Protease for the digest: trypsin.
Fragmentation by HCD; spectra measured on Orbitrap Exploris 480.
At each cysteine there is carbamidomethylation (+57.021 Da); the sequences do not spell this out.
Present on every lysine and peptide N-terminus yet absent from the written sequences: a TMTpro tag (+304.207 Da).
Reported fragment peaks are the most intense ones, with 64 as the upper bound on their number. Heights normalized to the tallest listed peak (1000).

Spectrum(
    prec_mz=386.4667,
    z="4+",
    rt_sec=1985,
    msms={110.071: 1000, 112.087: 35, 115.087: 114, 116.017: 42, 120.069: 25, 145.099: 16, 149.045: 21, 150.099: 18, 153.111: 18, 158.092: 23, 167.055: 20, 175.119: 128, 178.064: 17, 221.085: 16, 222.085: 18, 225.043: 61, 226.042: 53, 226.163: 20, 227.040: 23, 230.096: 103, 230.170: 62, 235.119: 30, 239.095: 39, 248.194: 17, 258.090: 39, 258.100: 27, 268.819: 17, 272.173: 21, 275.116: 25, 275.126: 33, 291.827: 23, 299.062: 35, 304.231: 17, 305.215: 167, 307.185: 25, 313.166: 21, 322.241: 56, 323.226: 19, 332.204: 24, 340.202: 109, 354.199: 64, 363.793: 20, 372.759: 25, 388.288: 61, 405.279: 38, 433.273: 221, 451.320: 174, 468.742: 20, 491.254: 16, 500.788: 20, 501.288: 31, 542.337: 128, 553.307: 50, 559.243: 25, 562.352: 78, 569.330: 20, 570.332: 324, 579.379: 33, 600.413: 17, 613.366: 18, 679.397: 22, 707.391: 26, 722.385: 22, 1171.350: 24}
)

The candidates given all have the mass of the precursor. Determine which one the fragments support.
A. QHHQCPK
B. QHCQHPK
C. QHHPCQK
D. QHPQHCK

The peptide is QHHPCQK (C).

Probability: 99%
Peaks accounted for:
imm. H 110.071
y1++ 226.163
int. PC-CO 230.096
int. HP 235.119
int. PC 258.090
b4+++ 268.819
int. HH 275.126
intact tag 305.215
b3++ 354.199
a1 405.279
b1 433.273
y1 451.320
a2 542.337
b2-NH3 553.307
y2-NH3 562.352
b2 570.332
y2 579.379
a3 679.397
b3 707.391
y3-NH3 722.385